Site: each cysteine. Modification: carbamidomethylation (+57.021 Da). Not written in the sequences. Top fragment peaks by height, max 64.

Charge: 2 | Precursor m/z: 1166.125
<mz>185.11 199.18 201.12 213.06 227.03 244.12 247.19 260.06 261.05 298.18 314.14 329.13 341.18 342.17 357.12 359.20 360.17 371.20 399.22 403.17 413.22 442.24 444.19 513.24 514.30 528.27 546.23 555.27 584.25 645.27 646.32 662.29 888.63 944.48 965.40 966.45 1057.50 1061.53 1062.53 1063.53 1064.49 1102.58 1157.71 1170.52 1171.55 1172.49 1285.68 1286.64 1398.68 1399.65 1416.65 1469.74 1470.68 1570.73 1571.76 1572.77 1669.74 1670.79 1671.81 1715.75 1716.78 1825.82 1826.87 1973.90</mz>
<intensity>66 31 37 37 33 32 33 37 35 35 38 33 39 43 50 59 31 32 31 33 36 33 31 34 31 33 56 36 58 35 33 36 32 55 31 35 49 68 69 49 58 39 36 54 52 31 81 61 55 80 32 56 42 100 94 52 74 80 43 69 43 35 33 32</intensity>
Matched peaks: 185.11 y(1) +R(+10) | 314.14 y(2) +E | 442.24 y(3) +Q | 513.24 y(4) +A | 584.25 y(5) +A | 944.48 y(8) +NFV | 1057.50 y(9) +L | 1170.52 y(10) +L | 1285.68 y(11) +D | 1398.68 y(12) +I | 1469.74 y(13) +A | 1570.73 y(14) +T | 1669.74 y(15) +V | 1825.82 y(17) +GV | 260.06 b(2) +QM | 359.20 b(3) +V | 662.29 b(6) +FGV | 341.18 b(3)-H2O | 342.17 b(3)-NH3 | 546.23 b(5)-NH3 | 645.27 b(6)-NH3 | 1286.64 y(11) M+1 | 1470.68 y(13) M+1 | 1571.76 y(14) M+1 | 1670.79 y(15) M+1 | 1826.87 y(17) M+1
Rank 1: QMVFGVVTAIDLLNFVAAQER(+10), probability 0.99
PTMs: a heavy SILAC label on R21
Formula: C99[13C]6H169N23[15N]4O30S
Intensity explained: 48%
Cleavages seen: 16 of 20

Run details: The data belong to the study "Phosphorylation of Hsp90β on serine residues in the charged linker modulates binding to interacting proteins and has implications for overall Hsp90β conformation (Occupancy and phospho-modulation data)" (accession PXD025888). Species sampled: Homo sapiens. The experiment used Orbitrap Fusion as its mass spectrometer. The fragment scans are low resolution (about ±0.5 m/z).